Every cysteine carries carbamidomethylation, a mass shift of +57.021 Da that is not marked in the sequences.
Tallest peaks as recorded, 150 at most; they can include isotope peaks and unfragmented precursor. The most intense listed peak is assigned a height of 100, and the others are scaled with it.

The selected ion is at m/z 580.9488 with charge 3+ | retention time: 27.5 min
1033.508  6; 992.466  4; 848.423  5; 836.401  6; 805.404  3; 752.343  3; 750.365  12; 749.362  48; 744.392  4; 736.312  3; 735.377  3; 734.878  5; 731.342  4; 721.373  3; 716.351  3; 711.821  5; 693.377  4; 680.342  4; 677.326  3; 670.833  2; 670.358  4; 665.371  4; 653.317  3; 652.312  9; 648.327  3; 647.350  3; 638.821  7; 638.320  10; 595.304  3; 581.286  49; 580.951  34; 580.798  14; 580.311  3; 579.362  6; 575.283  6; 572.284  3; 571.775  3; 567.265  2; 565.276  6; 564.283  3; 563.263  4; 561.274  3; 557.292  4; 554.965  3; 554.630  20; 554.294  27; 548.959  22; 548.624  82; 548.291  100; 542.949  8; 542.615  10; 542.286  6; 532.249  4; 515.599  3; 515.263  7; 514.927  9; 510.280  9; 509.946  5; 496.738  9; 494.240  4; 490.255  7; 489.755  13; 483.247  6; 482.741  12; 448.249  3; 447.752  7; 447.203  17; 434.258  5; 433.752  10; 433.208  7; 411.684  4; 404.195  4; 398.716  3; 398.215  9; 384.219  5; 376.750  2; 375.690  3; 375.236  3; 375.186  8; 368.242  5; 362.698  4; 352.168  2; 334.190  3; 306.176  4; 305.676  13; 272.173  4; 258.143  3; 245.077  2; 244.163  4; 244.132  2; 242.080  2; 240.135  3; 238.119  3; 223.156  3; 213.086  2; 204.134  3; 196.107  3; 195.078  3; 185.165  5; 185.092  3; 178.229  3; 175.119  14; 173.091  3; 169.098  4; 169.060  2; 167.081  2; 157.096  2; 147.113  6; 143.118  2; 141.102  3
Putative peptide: DRRLS(ph)GGAVPSASMTR
Estimated probability: 99%
Lower-ranked matches: none close
Calculated monoisotopic mass: 1739.8138 Da
Precursor mass error: +6.2 ppm
Explained intensity: 47%
Bonds covered: 8 of 15
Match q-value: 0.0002
Organism: Mus musculus
Measured neutral mass: 1739.825 Da
Residues whose order the peaks leave open: D1-S5, S13-T15
Annotated peaks: int. PS-CO (157.096), int. PS-H2O (167.081), y1 (175.119), int. PS (185.092), b5-H3PO4^2+ (305.676), b5-H3PO4^2+ iso1 (306.176), b6-H3PO4^2+ (334.190), b7-H3PO4^2+ (362.698), y7^2+ (375.186), y7^2+ iso1 (375.690), b8-H3PO4^2+ (398.215), b8-H3PO4^2+ iso1 (398.716), b7^2+ (411.684), b8^2+ (447.203), b9-H3PO4^2+ (447.752), b9-H3PO4^2+ iso1 (448.249), y4 (494.240), b9^2+ (496.738), p-H3PO4^3+ (548.291), p-H3PO4^3+ iso1 (548.624), p-H3PO4^3+ iso2 (548.959), y5 (565.276), y6 (652.312), y6 iso1 (653.317), y7-H2O (731.342), b15-H3PO4^2+ (734.878), b15-H3PO4^2+ iso1 (735.377), y7 (749.362), y7 iso1 (750.365), y8 (848.423), b9 (992.466), y11 (1033.508)

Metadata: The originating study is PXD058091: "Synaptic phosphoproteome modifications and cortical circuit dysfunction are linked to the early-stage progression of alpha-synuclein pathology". The specimen is from Mus musculus. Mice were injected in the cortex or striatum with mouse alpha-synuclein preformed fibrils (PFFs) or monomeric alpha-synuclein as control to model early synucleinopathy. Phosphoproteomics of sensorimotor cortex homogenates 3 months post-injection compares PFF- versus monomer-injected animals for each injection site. Sample conditions: strain: C57; material: sensorimotor cortex homogenate; treatment: monomeric alpha-synuclein (control); time: 3 months post-injection; extract: phosphopeptide enrichment (PolyMAC). Enzyme used for proteolysis: trypsin. Instrument = Orbitrap Fusion Lumos; fragmentation = HCD.